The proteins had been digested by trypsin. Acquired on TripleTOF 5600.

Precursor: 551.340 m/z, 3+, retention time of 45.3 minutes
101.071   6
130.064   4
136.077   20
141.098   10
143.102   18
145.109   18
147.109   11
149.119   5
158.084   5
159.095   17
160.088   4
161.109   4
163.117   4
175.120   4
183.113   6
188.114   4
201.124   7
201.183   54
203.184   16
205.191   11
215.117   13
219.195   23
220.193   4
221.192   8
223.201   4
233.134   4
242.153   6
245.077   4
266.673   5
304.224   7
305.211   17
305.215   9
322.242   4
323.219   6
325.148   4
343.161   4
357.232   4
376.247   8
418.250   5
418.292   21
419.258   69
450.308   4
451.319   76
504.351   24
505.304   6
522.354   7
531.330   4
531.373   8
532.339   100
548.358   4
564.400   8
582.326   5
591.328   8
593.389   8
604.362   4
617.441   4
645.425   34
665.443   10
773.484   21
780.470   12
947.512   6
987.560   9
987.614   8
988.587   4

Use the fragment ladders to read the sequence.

Neutral precursor mass: 1650.998 Da, from m/z 551.340 at charge 3+.

y fragments, read from the C-terminus, starting with one water and one proton (19.018):
y1 451.319: +432.301 = K(+304.21)
y3 665.443: +214.124 = possibly L/I + T
y4 780.470: +115.027 = D
The whole peptide (MH+) lies 871.54 above the last y ion, matching a gap of unknown composition

The b series goes from the N-terminus, and its starting value is a proton (1.007):
b1 419.258: +418.251 = N with the terminal +304.21
b2 532.339: +113.081 = L/I
b3 645.425: +113.086 = L/I
b4 773.484: +128.059 = Q
b6 987.560: +214.076 = possibly D + V
MH+ less water exceeds the last b ion by 646.43, corresponding to a gap of unknown composition

Across the two ladders, b 773.484 to the complement of y 780.470: 99.06 = V

What the steps support is (itraq8)-NLLQVD[214.124 Da]K(itraq8); they leave the rest open. Any L could be I.

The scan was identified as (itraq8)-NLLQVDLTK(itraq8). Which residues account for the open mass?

- LT: calculated 214.132, observed 214.124
Calculated mass 1651.013 Da; observed 1650.998 Da.

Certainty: highly likely, 90%
Fragment ions: imm. Q = 101.071; tag ion = 305.211; internal QVD = 343.161; b1 = 419.258; y1 = 451.319; a2 = 504.351; b2 = 532.339; a3 = 617.441; b3 = 645.425; y3 = 665.443; b4 = 773.484; y4 = 780.470; b6 = 987.560